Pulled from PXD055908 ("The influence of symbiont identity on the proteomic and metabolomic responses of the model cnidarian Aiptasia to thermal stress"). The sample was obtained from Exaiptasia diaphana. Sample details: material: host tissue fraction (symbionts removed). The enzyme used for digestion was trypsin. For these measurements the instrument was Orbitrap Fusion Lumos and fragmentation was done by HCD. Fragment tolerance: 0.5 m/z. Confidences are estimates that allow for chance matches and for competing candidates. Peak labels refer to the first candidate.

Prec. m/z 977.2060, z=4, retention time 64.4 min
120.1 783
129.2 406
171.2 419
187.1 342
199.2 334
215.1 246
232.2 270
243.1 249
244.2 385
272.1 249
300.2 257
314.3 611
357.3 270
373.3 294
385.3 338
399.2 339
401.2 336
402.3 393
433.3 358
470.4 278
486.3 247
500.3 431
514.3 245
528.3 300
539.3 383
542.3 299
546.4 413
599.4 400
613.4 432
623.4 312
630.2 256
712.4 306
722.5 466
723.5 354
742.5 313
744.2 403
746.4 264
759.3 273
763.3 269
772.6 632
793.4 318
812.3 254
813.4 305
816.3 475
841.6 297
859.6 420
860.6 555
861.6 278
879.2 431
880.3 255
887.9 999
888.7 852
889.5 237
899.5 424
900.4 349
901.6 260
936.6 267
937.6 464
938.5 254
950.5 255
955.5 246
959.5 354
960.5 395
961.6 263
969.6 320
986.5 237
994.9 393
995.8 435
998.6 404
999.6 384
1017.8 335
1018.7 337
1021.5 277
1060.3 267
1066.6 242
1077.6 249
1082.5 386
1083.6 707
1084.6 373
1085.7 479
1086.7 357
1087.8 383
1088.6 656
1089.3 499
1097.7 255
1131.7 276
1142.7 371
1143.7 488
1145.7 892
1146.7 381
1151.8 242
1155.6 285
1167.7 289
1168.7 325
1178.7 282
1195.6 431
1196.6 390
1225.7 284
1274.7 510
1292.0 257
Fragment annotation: 433.3: y4; 546.4: y5 +L; 746.4: y7 +SL; 860.6: y8 +N; 959.5: y9 +V; 1145.7: y11 +GE; 1274.7: y12 +E; 887.9: y18 2+; 937.6: y19 2+ +V; 994.9: y20 2+ +D; 199.2: b2 +VV; 314.3: b3 +D; 528.3: b5 +VD; 599.4: b6 +A; 300.2: b6 2+; 712.4: b7 +L; 955.5: b9 +EN; 1083.6: b10 +Q; 542.3: b10 2+; 129.2: y1-H2O; 171.2: a2; 1066.6: b19 2+ or b10-NH3; 120.1: immonium F; 861.6: y8 isotope; 1084.6: b10 isotope; 1146.7: y11 isotope
Top hit: VVDVDALENQFEDEQGEDVGSSGPDEGEVNSLLASKK (prob. 99%)
Modifications: none
Elemental formula: C163H257N43O68
Monoisotopic mass: 3904.7974 Da
Bonds covered: 17 of 36
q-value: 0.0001
Observed mass: 3904.795 Da